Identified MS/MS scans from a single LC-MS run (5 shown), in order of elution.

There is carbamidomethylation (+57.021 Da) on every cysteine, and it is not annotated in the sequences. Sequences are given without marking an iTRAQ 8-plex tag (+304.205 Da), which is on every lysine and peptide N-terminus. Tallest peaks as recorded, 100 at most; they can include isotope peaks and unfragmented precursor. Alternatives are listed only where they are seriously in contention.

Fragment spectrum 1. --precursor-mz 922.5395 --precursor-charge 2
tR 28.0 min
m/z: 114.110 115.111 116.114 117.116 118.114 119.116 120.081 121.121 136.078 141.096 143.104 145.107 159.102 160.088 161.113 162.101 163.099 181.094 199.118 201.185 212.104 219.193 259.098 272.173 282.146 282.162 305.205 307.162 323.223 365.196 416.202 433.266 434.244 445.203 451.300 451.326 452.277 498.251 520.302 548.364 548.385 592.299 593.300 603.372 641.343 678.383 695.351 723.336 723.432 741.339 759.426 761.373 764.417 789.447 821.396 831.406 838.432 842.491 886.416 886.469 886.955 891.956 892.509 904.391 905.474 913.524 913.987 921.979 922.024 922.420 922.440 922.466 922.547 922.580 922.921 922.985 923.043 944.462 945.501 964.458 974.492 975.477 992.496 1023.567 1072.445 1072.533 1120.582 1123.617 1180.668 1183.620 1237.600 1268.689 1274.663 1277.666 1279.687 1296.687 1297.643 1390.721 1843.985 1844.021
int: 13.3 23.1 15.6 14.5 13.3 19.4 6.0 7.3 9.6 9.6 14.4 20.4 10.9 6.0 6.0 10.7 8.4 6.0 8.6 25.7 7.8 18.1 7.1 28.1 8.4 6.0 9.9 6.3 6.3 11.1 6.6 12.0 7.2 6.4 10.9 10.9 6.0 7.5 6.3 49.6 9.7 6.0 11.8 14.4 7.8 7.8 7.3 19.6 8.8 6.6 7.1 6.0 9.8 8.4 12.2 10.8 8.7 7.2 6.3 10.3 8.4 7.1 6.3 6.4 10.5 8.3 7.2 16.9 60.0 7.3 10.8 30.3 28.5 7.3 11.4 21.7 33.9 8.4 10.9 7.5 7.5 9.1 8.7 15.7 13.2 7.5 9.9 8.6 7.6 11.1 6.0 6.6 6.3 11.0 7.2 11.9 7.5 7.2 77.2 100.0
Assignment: QGLWGSYSIPK (90%)
Theoretical neutral mass: 1843.0453 Da
Intensity explained: 19%
Bonds covered: 6 of 10
Observed mass: 1843.064 Da
Assignments: 451.326 [y1 +K], 548.364 [y2 +P], 433.266 [b1 +Q], 603.372 [b3 +GL], 789.447 [b4 +W], 1183.620 [b8], 1296.687 [b9 +I], 1279.687 [b9-NH3], 1268.689 [a9], 913.524 [parent-H2O++], 136.078 [Imm-Y], 114.110 [reporter], 115.111 [reporter], 116.114 [reporter], 117.116 [reporter], 118.114 [reporter], 119.116 [reporter], 121.121 [reporter]

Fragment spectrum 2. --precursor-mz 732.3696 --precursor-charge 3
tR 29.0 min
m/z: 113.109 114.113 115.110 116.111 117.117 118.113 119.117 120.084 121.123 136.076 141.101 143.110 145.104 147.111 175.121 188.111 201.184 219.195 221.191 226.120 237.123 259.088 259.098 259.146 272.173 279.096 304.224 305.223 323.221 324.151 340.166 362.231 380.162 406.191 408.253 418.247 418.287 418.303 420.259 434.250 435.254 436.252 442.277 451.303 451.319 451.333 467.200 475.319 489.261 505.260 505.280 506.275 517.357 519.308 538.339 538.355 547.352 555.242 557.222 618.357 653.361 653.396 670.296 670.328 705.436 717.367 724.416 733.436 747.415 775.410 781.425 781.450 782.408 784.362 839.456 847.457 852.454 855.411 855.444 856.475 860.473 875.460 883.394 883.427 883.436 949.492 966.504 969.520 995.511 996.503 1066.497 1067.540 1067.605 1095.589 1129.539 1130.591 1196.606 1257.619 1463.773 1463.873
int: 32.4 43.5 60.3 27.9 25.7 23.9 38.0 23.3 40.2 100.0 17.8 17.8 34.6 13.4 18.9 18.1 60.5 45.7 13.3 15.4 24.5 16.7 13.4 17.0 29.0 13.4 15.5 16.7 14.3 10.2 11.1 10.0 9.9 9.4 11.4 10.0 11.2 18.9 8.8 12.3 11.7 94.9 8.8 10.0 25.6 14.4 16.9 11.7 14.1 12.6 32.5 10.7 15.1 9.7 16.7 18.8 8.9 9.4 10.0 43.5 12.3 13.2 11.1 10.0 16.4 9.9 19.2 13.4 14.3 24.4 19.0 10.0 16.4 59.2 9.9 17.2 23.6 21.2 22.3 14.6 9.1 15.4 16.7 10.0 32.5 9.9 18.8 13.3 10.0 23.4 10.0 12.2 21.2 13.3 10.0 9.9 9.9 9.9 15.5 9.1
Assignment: MPQGGYGAYNAYISAATR (99%)
Theoretical neutral mass: 2194.0784 Da
Intensity explained: 36%
Bonds covered: 11 of 17
Observed mass: 2194.087 Da
Assignments: 175.121 [y1 +R], 418.247 [y4 +AAT], 505.280 [y5 +S], 618.357 [y6 +I], 781.425 [y7 +Y], 852.454 [y8 +A], 966.504 [y9 +N], 1257.619 [y12 +GAY], 436.252 [b1 +M], 775.410 [b5], 995.511 [b7 +YG], 259.146 [y2-NH3], 949.492 [y9-NH3], 408.253 [a1], 747.415 [a5], 340.166 [internal PQGG], 136.076 [Imm-Y], 113.109 [reporter], 114.113 [reporter], 115.110 [reporter], 116.111 [reporter], 117.117 [reporter], 118.113 [reporter], 119.117 [reporter]

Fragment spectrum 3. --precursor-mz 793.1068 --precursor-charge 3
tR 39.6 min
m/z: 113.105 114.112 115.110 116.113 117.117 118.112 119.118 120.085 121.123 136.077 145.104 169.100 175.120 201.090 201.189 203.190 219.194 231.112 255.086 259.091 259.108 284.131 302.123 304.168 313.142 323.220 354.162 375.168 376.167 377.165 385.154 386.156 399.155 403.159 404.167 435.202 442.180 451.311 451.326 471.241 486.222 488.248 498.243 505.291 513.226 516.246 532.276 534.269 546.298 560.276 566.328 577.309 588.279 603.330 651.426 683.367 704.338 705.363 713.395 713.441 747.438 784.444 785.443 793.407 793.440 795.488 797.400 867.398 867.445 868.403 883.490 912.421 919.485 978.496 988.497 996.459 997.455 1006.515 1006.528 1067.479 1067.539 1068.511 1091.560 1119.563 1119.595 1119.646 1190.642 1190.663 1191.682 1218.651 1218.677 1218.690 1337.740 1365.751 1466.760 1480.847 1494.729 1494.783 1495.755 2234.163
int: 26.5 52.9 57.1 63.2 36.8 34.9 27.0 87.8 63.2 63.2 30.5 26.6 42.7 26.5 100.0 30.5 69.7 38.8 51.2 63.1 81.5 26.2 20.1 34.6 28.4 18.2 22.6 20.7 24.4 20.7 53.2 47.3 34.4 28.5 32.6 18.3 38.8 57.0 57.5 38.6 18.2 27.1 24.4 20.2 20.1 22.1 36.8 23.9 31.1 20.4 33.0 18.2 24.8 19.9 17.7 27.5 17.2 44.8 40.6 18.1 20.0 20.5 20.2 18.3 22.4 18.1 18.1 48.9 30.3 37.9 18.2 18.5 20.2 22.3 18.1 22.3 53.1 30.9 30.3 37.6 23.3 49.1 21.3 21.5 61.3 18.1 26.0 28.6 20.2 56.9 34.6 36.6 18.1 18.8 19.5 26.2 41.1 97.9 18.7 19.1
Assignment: AEREESLVFEVAFDK (99%)
Theoretical neutral mass: 2376.2786 Da
Intensity explained: 25%
Bonds covered: 9 of 14
Observed mass: 2376.299 Da
Assignments: 451.311 [y1 +K], 784.444 [y4 +AFD], 505.291 [b2 +AE], 919.485 [b5 +REE], 1006.515 [b6 +S], 1119.595 [b7 +L], 1218.651 [b8 +V], 1365.751 [b9 +F], 683.367 [b9++], 1494.783 [b10 +E], 988.497 [b6-H2O], 1190.663 [a8], 1337.740 [a9], 113.105 [reporter], 114.112 [reporter], 115.110 [reporter], 116.113 [reporter], 117.117 [reporter], 118.112 [reporter], 119.118 [reporter], 121.123 [reporter], 785.443 [y4 isotope]

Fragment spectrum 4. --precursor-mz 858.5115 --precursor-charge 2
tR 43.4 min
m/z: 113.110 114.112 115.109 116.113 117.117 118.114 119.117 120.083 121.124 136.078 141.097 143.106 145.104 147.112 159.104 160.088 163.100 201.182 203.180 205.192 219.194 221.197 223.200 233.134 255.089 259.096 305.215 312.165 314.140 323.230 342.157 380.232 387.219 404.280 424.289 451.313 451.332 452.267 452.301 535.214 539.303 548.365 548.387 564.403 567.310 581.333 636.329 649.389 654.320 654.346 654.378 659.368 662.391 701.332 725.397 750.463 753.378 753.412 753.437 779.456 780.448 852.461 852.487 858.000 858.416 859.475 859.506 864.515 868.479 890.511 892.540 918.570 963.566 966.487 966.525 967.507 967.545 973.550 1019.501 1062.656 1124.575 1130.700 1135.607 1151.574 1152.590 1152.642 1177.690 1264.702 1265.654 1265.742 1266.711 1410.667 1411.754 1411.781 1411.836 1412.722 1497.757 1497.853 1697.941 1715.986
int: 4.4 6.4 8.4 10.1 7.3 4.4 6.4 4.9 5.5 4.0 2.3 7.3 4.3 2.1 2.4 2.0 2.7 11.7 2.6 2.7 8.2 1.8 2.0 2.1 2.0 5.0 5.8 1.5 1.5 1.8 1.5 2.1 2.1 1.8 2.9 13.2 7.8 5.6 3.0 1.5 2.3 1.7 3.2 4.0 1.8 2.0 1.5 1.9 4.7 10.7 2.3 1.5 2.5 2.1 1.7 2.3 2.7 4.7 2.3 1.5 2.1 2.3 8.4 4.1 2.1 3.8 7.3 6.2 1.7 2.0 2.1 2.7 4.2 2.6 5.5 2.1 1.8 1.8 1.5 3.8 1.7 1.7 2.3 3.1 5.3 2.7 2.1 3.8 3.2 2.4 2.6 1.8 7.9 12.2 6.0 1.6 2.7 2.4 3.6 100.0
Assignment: FSDVVNWIK (99%)
Theoretical neutral mass: 1714.9868 Da
Intensity explained: 48%
Bonds covered: 8 of 8
Observed mass: 1715.008 Da
Assignments: 451.313 [y1 +K], 564.403 [y2 +I], 864.515 [y4 +NW], 1062.656 [y6 +VV], 1177.690 [y7 +D], 1264.702 [y8 +S], 539.303 [b2 +FS], 654.346 [b3 +D], 753.412 [b4 +V], 852.487 [b5 +V], 966.525 [b6 +N], 1152.590 [b7 +W], 636.329 [b3-H2O], 424.289 [a1], 1715.986 [parent], 305.215 [intact tag], 113.110 [reporter], 114.112 [reporter], 115.109 [reporter], 116.113 [reporter], 117.117 [reporter], 118.114 [reporter], 119.117 [reporter]

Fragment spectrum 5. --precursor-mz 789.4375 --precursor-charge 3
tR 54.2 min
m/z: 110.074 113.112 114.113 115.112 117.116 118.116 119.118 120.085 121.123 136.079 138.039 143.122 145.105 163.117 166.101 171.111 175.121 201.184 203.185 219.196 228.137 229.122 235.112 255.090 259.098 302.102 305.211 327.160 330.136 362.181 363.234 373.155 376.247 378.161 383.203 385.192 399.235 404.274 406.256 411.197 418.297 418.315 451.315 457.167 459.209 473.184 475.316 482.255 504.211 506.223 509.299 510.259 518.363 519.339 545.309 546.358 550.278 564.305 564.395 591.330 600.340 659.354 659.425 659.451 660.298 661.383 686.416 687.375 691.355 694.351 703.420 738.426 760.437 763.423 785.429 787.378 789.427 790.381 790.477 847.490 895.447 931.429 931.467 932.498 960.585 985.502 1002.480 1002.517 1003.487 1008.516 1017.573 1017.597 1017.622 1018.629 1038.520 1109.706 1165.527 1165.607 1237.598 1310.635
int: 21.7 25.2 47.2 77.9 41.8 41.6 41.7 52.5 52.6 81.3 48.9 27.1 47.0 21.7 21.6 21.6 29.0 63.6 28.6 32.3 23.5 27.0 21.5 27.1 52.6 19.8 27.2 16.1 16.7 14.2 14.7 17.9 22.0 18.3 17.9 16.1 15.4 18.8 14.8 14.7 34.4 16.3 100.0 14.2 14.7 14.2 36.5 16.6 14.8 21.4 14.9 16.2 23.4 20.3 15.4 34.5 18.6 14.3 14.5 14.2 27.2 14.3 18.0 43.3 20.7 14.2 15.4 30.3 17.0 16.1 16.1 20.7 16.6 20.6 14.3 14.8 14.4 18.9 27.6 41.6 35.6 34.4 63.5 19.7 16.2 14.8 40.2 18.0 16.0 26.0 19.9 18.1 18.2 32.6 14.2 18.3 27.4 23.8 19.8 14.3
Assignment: IGAIMGLGIAYAGSQNEQLR (99%)
Theoretical neutral mass: 2365.2731 Da
Intensity explained: 32%
Bonds covered: 12 of 19
Observed mass: 2365.291 Da
Assignments: 175.121 [y1 +R], 545.309 [y4 +EQL], 659.354 [y5 +N], 931.467 [y8 +GSQ], 1002.480 [y9 +A], 418.297 [b1 +I], 475.316 [b2 +G], 546.358 [b3 +A], 659.451 [b4 +I], 847.490 [b6 +MG], 960.585 [b7 +L], 1017.597 [b8 +G], 399.235 [y3-NH3], 518.363 [a3], 789.427 [parent+++], 136.079 [Imm-Y], 305.211 [intact tag], 113.112 [reporter], 114.113 [reporter], 115.112 [reporter], 117.116 [reporter], 118.116 [reporter], 119.118 [reporter], 1003.487 [y9 isotope]

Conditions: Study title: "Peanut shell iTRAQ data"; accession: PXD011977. organism=Arachis hypogaea. The sample: run type: fraction series; material: shell; extract: high-pH reversed-phase peptide fraction; itraq channels: mixed treatment conditions. Digestion enzyme: trypsin. The instrument used was TripleTOF 5600.